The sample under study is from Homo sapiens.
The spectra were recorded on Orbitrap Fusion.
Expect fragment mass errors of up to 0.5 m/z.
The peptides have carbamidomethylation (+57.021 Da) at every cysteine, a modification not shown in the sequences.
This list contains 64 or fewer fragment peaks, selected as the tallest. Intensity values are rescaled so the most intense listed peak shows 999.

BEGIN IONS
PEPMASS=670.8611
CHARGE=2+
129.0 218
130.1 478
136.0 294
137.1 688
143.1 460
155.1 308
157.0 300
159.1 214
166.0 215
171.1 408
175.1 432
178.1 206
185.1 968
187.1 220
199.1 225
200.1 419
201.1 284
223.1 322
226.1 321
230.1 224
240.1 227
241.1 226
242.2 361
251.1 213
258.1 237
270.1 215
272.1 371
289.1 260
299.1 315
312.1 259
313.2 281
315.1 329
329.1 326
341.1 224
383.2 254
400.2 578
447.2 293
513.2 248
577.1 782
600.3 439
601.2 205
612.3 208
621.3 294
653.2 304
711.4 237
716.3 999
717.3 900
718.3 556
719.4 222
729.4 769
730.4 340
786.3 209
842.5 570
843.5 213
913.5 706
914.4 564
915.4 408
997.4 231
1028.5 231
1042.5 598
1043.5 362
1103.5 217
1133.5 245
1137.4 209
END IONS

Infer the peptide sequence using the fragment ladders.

Given a precursor m/z of 670.8611 and a charge of 2+, the neutral mass equals 1339.708 Da.

y series, reading in from the C-terminus, initial value water plus a proton (19.018):
y? 155.1: +136.1 = an unassigned stretch
y? 242.2: +87.1 = S
y? 313.2: +71.0 = A
y? 400.2: +87.0 = S
y? 513.2: +113.0 = L/I
y? 600.3: +87.1 = S
y? 729.4: +129.1 = E
y? 842.5: +113.1 = L/I
y? 913.5: +71.0 = A
y? 1042.5: +129.0 = E
Step from the final y ion to the whole peptide (MH+): 298.2 = an unassigned stretch

Here is the b series, read from the N-terminus and starting from a proton (1.007):
b2 171.1: +170.1 = maybe A + V, or G + L/I; order not shown
b3 299.1: +128.0 = K/Q
b? 612.3: +313.2 = an unassigned stretch
b? 1028.5: +416.2 = an unassigned stretch
Whole peptide (MH+, less water) minus the last b ion: 294.2 = maybe F + F, or F + M(+15.99), or M + Y, or M(+15.99) + M(+15.99); order not shown

These singly charged ions give only part of the sequence: <gap 170.1>(K/Q)EALESLSAS<gap 136.1>. I and L are not distinguished.

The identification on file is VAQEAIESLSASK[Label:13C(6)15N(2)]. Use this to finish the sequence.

170.1 = VA (calculated 170.106)
136.1 = K[Label:13C(6)15N(2)] (calculated 136.109)
The whole peptide comes to 1339.707 Da, against 1339.708 measured.

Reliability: 99%
Ion assignments: 137.1 (y1-H2O) | 143.1 (a2) | 155.1 (y1) | 171.1 (b2) | 242.2 (y2) | 299.1 (b3) | 313.2 (y3) | 383.2 (y4-NH3) | 400.2 (y4) | 513.2 (y5) | 600.3 (y6) | 601.2 (y6 13C) | 612.3 (b6) | 621.3 (y12^2) | 711.4 (y7-H2O) | 729.4 (y7) | 730.4 (y7 13C) | 842.5 (y8) | 843.5 (y8 13C) | 913.5 (y9) | 1028.5 (b10) | 1042.5 (y10) | 1043.5 (y10 13C)